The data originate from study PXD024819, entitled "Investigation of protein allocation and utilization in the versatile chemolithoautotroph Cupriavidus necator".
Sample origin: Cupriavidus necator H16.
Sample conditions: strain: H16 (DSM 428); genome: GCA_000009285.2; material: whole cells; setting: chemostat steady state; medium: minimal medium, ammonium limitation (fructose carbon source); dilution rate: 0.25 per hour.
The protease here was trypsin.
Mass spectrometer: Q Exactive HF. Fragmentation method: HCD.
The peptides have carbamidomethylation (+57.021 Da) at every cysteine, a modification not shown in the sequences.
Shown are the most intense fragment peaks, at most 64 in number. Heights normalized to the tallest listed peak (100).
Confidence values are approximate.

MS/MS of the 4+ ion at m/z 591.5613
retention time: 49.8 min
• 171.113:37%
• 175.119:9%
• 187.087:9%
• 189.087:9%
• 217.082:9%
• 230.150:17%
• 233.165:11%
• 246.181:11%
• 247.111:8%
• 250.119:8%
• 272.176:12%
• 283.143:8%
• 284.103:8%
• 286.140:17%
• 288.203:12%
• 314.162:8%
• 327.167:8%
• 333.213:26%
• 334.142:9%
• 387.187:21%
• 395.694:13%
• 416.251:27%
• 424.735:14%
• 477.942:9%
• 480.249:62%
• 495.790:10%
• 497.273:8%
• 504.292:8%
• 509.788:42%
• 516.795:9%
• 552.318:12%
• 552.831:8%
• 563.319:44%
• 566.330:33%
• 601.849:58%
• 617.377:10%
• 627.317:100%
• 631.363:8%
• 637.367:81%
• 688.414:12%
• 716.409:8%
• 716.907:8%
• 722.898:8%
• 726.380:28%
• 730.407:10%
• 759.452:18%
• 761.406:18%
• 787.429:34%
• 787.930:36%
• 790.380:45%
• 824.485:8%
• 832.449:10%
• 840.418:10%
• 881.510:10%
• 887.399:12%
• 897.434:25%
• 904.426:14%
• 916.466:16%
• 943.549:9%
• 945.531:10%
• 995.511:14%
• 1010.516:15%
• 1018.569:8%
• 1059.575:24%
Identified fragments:
171.113: b2
189.087: int. DT-CO
217.082: int. DT
230.150: int. TK
246.181: y2
286.140: b3
314.162: y5^2+
333.213: y3
334.142: int. M(ox)SV
387.187: b4
395.694: y6^2+
416.251: y4-CH4SO
480.249: y4
497.273: b5-H2O
504.292: int. PLVGH
509.788: b10^2+
563.319: y5-CH4SO
566.330: b11^2+
601.849: b12^2+
617.377: int. PLVGHL
627.317: y5
637.367: b13^2+
726.380: y6-CH4SO
730.407: b14^2+
787.429: b15^2+
787.930: b15^2+ iso1
790.380: y6
824.485: b8
881.510: b9
887.399: y7-NH3
904.426: y7
916.466: y16-NH3^2+
1018.569: b10
Putative peptide: GIDTKPLVGHLAAWNYFM(ox)SVK (0.99)
Modified residues: oxidation on M18
Error: +0.7 ppm
Backbone bonds with an ion: 15 of 20
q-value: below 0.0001
Measured neutral mass: 2362.216 Da
Residues the ladder does not order: G1-I2, K5-V8, V20-K21